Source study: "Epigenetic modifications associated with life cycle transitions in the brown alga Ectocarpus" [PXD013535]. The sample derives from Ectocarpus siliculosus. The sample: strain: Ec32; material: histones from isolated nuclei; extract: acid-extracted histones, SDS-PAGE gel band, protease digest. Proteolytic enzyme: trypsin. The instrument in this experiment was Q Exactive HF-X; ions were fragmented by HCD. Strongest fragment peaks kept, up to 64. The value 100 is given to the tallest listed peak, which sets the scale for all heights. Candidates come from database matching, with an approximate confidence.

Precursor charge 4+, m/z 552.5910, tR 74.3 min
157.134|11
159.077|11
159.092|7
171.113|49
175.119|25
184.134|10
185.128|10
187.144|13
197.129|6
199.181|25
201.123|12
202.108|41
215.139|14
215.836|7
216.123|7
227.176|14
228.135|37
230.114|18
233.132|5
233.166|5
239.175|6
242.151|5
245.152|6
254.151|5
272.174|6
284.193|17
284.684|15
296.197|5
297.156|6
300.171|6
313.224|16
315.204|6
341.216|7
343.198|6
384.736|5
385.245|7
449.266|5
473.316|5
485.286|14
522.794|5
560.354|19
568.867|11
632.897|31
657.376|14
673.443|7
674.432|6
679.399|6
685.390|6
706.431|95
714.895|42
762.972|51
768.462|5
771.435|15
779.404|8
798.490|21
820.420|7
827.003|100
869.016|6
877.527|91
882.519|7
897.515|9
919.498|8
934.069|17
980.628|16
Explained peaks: 157.13 is int. AL-CO, 159.08 is int. TG, 171.11 is b2, 175.12 is y1, 185.13 is int. AL, 187.14 is int. LT-CO, 197.13 is int. LT-H2O, 199.18 is int. LL-CO, 201.12 is int. IS, 215.14 is int. LT, 227.18 is int. LL, 228.14 is b3, 230.11 is int. TGA, 242.15 is int. GAL, 313.22 is a4, 341.22 is b4, 343.20 is int. LTGA, 385.25 is int. GLLT, 473.32 is y4, 560.35 is y5, 568.87 is y10++, 632.90 is y11++, 673.44 is y6, 706.43 is y12++, 762.97 is y13++, 798.49 is y14++, 827.00 is y15++, 869.02 is y16-NH3++, 877.53 is y16++, 934.07 is y17++, 980.63 is y9
Best candidate: AVGLLTGALFQRPPLISAVKR (prob. 0.99)
Elemental formula: C102H175N29O25 | Explained intensity: 70% | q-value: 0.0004 | Protein match: Uncharacterized protein (Esi_0014_0115, D8LEX4) | Observed mass: 2206.335 Da | Order not fixed by the main ion series: A1-V2, P13-L15, A18-K20